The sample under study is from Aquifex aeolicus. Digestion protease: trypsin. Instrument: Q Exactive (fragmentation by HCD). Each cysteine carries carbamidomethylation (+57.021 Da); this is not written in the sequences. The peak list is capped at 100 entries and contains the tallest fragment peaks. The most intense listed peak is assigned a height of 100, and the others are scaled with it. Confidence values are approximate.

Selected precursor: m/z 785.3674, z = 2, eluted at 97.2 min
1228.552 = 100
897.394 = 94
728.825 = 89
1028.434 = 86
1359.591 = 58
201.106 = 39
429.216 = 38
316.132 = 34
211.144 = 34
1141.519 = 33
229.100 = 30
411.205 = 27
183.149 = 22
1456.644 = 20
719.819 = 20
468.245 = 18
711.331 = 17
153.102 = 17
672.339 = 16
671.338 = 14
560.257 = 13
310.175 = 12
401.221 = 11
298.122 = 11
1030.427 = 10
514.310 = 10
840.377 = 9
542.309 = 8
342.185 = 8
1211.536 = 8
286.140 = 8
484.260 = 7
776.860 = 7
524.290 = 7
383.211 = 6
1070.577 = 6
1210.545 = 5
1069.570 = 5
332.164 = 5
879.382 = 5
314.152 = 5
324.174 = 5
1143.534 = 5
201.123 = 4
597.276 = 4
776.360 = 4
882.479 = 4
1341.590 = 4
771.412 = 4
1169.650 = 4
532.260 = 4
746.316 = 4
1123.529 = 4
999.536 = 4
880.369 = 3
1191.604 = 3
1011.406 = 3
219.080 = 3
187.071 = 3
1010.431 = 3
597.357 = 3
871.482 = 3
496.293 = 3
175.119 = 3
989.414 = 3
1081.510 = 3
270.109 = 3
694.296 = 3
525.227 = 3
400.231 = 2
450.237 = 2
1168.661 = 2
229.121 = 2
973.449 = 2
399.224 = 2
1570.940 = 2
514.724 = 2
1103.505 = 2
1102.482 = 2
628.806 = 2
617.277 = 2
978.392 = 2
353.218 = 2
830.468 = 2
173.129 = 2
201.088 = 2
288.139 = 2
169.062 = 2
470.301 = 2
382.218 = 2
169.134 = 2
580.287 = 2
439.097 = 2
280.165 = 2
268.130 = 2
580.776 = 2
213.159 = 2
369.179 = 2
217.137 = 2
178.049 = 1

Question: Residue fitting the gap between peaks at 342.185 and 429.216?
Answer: Difference 87.031, in line with serine (S) (residue mass 87.032).

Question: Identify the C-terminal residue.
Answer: Lysine (K)

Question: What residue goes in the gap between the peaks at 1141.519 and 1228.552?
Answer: Subtraction gives 87.033, which matches the residue mass of serine (S) (87.032).

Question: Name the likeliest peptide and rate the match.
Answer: IPMSLMGENEGTYK
ID confidence: very strong

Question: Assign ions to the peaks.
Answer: y2 +YK at 310.175, y4 +GT at 468.245, y6 +NE at 711.331, y7 +E at 840.377, y8 +G at 897.394, y9 +M at 1028.434, y9²⁺ at 514.724, y10 +L at 1141.519, y11 +S at 1228.552, y12 +M at 1359.591, y13 +P at 1456.644, y13²⁺ at 728.825, b2 +IP at 211.144, b3 +M at 342.185, b4 +S at 429.216, b9 at 973.449, b10 +E at 1102.482, y4-H2O at 450.237, y8-H2O at 879.382, y8-NH3 at 880.369, y9-H2O at 1010.431, y9-NH3 at 1011.406, y11-H2O at 1210.545, y12-H2O at 1341.590, y13-H2O²⁺ at 719.819, b3-H2O at 324.174, b4-H2O at 411.205, b5-H2O at 524.290, a2 at 183.149, a4 at 401.221, precursor-H2O²⁺ at 776.360, precursor-NH3²⁺ at 776.860, int(GE-H2O) at 169.062, int(SL-CO) at 173.129, int(GE) at 187.071, int(PM-CO) at 201.106, int(SL) at 201.123, int(MS) at 219.080, int(PM) at 229.100, int(PMS-H2O) at 298.122, int(MSL-H2O) at 314.152, int(PMS) at 316.132, int(MSL) at 332.164, int(PMSLM) at 560.257, int(PMSLMG) at 617.277

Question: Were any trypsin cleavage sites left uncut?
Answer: No missed cleavages.

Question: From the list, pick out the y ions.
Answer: y2, y4, y6, y7, y8, y9, y10, y11, y12 and y13.

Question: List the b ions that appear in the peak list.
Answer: b2, b3, b4, b9 and b10.

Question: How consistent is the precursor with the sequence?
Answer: The m/z should be 785.3680 in theory, so the error is -0.8 ppm.